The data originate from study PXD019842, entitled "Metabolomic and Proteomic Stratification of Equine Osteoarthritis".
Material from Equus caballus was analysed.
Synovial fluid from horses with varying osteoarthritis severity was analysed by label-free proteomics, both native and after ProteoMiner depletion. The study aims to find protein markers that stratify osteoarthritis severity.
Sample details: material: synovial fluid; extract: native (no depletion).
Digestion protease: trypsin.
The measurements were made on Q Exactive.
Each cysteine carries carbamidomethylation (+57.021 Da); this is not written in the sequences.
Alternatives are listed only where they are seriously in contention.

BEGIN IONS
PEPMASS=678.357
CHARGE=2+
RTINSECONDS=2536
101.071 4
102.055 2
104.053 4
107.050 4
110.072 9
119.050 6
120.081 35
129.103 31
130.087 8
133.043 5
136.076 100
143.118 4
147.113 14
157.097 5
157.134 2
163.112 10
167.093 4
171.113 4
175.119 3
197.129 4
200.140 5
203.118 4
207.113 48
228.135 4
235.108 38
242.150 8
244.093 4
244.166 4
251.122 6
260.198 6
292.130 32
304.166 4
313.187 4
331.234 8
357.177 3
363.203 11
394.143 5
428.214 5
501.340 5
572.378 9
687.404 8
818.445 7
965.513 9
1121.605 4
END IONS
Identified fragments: 147.113: y1 | 260.198: y2 | 331.234: y3 | 501.340: y5 | 572.378: y6 | 687.404: y7 | 818.445: y8 | 965.513: y9 | 1121.605: y11 | 235.108: b2 | 292.130: b3 | 129.103: y1-H2O | 130.087: y1-NH3 | 207.113: a2 | 143.118: int(GL-CO) | 157.097: int(GV) | 171.113: int(GL) | 228.135: int(AGV) | 242.150: int(AGL) | 244.093: int(DAG) | 304.166: int(GVF) | 313.187: int(AGLA) | 357.177: int(DAGL) | 394.143: int(FMD) | 104.053: immonium M | 120.081: immonium F | 136.076: immonium Y
Top hit: YAGVFMDAGLALK (99%)
Modifications: none | Formula: C63H98N14O17S | Theoretical neutral mass: 1354.6955 Da | Matched intensity: 83% | Bond coverage: 10 of 12 | Observed mass: 1354.699 Da | Cleavage: one end was not made by the enzyme | Residues whose order the peaks leave open: Y1-A2, G9-L10